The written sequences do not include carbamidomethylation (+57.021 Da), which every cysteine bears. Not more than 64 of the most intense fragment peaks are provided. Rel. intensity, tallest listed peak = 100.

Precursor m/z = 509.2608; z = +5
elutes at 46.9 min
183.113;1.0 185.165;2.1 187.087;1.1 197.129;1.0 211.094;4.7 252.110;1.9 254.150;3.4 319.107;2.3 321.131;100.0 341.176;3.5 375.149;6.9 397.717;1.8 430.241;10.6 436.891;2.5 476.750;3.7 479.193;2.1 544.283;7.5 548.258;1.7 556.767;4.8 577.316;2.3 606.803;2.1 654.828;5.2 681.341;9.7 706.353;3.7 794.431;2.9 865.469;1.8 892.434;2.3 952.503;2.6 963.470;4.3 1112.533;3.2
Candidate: KVWYEWAVTAPVCSAIHNPTGR, almost certain
Chemical formula: C116H172N32O31S
Calculated mass: 2541.2587 Da
Intensity explained: 39%
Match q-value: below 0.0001
From protein: Protein arginine N-methyltransferase 5 (PRMT5, O14744)
Protein's organism: Homo sapiens
Neutral mass: 2541.268 Da
Labelled peaks: 319.107 = CSA internal; 341.176 = y6 2+; 397.717 = y7 2+; 430.241 = y4; 436.891 = y12 3+; 476.750 = y9 2+; 479.193 = WYE internal; 544.283 = y5; 548.258 = y10-NH3 2+; 556.767 = y10 2+; 577.316 = b4; 654.828 = y12 2+; 681.341 = y6; 706.353 = b5; 794.431 = y7; 865.469 = y8; 892.434 = b6; 952.503 = y9; 963.470 = b7; 1112.533 = y10

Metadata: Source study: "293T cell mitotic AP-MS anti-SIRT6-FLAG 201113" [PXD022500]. Source organism: Homo sapiens. Sample conditions: strain: HEK293T; material: cells; treatment: paclitaxel (mitotic arrest); time: mitosis; medium: DMEM with 10% fetal bovine serum; extract: anti-FLAG immunoprecipitation, in-gel digest. The digestion used trypsin. Fragmentation was carried out by HCD, with Q Exactive HF as the instrument.